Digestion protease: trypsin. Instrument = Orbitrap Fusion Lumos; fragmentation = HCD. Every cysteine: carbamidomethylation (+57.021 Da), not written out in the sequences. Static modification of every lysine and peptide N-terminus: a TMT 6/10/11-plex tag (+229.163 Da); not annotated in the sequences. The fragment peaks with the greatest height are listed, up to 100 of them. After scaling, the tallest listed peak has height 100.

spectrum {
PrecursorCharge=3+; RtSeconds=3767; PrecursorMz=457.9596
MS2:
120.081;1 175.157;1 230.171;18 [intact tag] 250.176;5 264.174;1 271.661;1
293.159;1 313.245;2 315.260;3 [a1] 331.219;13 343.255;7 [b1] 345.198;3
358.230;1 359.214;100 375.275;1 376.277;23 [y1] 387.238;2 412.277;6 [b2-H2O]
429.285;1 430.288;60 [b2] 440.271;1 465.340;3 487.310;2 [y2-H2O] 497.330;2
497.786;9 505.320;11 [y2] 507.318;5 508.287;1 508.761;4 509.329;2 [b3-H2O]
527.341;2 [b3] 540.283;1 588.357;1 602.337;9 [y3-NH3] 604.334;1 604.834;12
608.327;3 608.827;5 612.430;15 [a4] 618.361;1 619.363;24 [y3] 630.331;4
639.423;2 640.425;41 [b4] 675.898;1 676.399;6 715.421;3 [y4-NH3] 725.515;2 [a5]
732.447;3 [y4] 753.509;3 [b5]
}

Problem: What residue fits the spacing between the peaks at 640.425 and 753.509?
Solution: The match is leucine or isoleucine (L/I): gap 113.084, residue mass 113.084.

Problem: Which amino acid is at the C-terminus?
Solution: Lysine, symbol K.

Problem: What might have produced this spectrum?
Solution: ISPLINEK - 0.99

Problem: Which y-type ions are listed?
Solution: y1, y2, y3 and y4.

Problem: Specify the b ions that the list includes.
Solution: b1, b2, b3, b4 and b5.

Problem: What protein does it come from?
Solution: Kinesin-like protein KIN-14A (KIN14A, Q9LX99), residues 122 to 129 (not unique: other genes encoding it, 10).

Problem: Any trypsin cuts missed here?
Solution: No, none.